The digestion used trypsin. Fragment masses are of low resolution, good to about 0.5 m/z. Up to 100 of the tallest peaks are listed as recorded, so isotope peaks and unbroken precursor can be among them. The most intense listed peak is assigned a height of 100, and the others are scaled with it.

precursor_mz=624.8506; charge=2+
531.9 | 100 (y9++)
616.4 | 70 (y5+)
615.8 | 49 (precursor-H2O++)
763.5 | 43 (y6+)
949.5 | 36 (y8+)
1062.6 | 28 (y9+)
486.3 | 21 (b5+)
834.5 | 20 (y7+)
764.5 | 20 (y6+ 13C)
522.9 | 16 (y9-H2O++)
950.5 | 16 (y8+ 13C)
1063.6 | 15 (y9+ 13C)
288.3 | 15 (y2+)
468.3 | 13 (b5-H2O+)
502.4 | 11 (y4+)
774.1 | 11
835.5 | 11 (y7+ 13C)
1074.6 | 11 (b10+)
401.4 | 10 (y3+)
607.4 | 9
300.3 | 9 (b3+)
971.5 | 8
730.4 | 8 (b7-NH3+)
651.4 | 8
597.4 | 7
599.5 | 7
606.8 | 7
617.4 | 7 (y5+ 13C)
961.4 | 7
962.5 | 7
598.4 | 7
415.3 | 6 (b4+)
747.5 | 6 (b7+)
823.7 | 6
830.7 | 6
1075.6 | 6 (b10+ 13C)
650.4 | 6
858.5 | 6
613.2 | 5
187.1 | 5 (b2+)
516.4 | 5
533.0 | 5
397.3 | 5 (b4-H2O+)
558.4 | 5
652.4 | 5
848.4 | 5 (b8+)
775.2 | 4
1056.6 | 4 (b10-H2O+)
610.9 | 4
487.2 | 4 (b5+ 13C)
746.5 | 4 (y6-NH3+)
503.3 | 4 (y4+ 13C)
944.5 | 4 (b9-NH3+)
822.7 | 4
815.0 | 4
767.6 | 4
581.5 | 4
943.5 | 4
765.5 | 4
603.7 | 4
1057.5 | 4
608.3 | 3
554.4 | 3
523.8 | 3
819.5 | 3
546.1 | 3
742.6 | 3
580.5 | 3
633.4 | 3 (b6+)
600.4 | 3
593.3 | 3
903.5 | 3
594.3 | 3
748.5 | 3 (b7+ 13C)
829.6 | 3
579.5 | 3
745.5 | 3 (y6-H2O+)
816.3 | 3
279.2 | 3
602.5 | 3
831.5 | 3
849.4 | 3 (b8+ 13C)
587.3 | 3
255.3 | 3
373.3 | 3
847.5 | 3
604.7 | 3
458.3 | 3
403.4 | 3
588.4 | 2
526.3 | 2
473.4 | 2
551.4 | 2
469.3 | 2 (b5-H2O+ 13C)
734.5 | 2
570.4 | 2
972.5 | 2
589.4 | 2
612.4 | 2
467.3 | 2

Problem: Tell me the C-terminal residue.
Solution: The residue is arginine (R).

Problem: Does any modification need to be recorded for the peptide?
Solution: No, nothing to report.

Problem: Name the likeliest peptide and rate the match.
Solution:
  SVLDAFNTIIR, probability 0.99

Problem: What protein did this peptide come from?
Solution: Mitoferrin-1 (CGI_10007145, K1Q693), residues 57 to 67; number of other genes with the same peptide: 2.

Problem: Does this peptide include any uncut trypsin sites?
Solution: Missed cleavages: none.

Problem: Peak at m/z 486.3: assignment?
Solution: The identity of the m/z 486.3 peak is b5+: the first 5 residues (SVLDA), charge 1+.

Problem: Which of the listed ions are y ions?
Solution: y2, y3, y4, y5, y6, y7, y8 and y9.